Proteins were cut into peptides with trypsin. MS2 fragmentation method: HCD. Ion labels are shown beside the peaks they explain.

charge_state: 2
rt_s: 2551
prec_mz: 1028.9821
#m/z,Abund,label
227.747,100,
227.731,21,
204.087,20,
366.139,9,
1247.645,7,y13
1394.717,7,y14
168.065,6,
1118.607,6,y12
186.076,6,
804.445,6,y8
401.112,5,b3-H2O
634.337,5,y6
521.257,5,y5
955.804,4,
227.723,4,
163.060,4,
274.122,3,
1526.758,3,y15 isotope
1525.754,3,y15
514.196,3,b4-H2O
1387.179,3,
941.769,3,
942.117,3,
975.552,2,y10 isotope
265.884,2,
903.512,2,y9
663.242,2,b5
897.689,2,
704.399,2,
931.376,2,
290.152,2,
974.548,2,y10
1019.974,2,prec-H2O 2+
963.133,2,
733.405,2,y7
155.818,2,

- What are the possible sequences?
  1. EEC[+57.0215]LMFESGAVAVLSSAEK (confidence 99%)

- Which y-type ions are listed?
  y5, y6, y7, y8, y9, y10, y12, y13, y14 and y15.

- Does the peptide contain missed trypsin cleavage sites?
  Missed sites: 0.